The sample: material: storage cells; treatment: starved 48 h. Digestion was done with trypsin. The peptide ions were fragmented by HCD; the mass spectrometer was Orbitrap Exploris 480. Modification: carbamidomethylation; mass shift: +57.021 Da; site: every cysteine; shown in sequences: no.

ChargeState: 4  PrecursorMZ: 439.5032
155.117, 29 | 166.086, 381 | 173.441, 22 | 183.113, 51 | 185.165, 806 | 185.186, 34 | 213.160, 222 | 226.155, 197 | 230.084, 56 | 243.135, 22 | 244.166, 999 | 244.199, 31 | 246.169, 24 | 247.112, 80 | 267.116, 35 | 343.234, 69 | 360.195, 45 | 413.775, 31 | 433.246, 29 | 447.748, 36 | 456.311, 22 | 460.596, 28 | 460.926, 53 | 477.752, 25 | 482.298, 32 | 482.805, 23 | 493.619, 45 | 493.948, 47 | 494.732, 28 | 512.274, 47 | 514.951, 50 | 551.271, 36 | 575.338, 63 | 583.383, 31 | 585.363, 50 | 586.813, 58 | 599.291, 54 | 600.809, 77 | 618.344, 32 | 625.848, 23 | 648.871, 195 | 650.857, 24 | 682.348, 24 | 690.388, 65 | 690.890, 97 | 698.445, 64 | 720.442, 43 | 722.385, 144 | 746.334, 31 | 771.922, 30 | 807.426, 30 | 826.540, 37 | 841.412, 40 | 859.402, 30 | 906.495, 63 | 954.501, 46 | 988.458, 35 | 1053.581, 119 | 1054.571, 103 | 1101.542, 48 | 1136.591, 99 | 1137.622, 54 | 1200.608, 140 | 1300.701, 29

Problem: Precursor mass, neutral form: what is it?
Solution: M = (m/z − 1.00728) × 4 = 1753.984 Da.

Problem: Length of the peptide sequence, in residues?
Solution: 15 amino acid residues.

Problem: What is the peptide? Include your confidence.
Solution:
1) VLVM[Oxidation]FGEHKIEIVPK (99%)

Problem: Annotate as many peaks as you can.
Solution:
  244.166 y2
  185.165 a2
  213.160 b2
  226.155 y2-H2O
  648.871 y11²⁺
  722.385 y12²⁺
  690.890 y12-CH4SO²⁺ M+1
  247.112 internal VM[Oxidation]
  343.234 y3
  690.388 y12-CH4SO²⁺
  698.445 y6
  575.338 y10²⁺
  585.363 y5
  514.951 y13³⁺
  360.195 internal LVM[Oxidation]
  826.540 y7
  413.775 y7²⁺
  771.922 y13²⁺
  243.135 internal IE